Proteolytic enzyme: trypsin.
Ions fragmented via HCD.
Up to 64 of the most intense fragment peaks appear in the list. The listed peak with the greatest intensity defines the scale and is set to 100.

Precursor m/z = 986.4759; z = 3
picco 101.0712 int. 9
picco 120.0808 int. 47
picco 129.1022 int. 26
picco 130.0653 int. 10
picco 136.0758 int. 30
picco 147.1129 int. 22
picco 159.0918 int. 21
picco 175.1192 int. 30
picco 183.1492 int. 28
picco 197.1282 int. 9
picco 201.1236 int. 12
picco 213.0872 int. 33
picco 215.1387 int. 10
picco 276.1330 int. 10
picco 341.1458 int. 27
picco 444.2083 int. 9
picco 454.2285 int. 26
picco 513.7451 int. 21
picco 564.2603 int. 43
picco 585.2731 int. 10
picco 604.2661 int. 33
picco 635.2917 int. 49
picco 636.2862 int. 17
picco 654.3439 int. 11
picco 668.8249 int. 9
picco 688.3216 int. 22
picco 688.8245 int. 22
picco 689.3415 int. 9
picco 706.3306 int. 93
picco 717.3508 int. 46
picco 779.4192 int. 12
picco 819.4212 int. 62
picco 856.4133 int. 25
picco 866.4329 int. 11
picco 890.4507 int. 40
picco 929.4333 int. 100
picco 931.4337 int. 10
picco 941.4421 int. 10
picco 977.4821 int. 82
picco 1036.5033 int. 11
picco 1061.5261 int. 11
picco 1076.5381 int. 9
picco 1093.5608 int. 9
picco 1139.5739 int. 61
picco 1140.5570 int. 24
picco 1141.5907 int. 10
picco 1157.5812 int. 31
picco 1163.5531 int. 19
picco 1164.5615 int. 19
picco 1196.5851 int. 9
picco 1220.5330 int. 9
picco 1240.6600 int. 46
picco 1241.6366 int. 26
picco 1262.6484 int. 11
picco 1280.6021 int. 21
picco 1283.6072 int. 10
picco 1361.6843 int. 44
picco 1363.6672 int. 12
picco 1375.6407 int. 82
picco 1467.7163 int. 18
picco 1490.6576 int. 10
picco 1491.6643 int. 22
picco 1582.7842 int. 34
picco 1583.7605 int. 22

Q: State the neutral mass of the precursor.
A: 2956.406 Da, from (m/z − 1.00728) × 3.

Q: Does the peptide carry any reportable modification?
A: Yes, it is modified: carbamidomethylation on C27.

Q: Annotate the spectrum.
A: 175.1192: y1; 564.2603: y4; 635.2917: y5; 706.3306: y6; 819.4212: y7; 890.4507: y8; 977.4821: y9; 1163.5531: y10; 1375.6407: y12; 688.3216: y12 2+; 1490.6576: y13; 604.2661: b6; 717.3508: b7; 929.4333: b9; 513.7451: b10 2+; 1139.5739: b11; 1196.5851: b12; 1467.7163: b15; 1582.7842: b16; 1280.6021: b13-NH3; 668.8249: b14-H2O 2+; 213.0872: internal-PD; 101.0712: immonium Q; 159.0918: immonium W; 688.8245: y12 2+ iso1; 1164.5615: y10 iso1

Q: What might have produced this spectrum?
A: STSRGDLPDPIGTGLDPDWSAIAATQC(cam)R 99%

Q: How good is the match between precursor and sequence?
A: Referenced to the computed m/z of 986.4734, the error is +2.5 ppm.